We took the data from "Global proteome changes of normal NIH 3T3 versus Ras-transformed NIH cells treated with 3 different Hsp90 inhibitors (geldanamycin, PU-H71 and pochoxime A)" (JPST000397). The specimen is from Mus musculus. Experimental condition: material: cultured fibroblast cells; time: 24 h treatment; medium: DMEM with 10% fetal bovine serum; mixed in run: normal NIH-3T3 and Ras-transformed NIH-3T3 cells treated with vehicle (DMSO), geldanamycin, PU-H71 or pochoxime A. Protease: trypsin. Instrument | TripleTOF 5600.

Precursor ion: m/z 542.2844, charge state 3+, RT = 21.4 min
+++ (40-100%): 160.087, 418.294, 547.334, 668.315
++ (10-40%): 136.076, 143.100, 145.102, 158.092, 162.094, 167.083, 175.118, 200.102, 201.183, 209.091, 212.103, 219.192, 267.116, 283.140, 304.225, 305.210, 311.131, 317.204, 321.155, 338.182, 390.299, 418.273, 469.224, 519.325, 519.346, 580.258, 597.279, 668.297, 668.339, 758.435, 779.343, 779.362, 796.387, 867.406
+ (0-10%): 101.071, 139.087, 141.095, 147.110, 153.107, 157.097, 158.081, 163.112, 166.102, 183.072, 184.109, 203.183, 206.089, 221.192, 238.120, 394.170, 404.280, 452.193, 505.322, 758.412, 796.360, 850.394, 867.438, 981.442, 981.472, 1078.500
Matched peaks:
- 175.118: y1 +R
- 338.182: y2 +Y
- 469.224: y3 +M
- 597.279: y4 +Q
- 668.315: y5 +A
- 796.387: y6 +Q
- 867.406: y7 +A
- 981.442: y8 +N
- 1078.500: y9 +P
- 418.294: b1 +(itraq8)-L
- 547.334: b2 +E
- 758.435: b4 +PN
- 158.092: y1-NH3
- 321.155: y2-NH3
- 452.193: y3-NH3
- 580.258: y4-NH3
- 779.343: y6-NH3
- 850.394: y7-NH3
- 390.299: a1
- 519.346: a2
- 184.109: internal PN-CO
- 200.102: internal AQ
- 212.103: internal PN
- 283.140: internal PNA
- 101.071: Imm-Q
- 136.076: Imm-Y
- 305.210: cleaved tag
Shortlist:
1) (itraq8)-LEPNAQAQMYR (confident)
Precursor mass error: -2.0 ppm
Intensity explained: 58%
Bond coverage: 10 of 10
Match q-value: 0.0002
Protein match: AP-2 complex subunit alpha-1 (Ap2a1, P17426)
Residues: 945-955
Precursor neutral mass: 1623.831 Da
Order taken from the database: none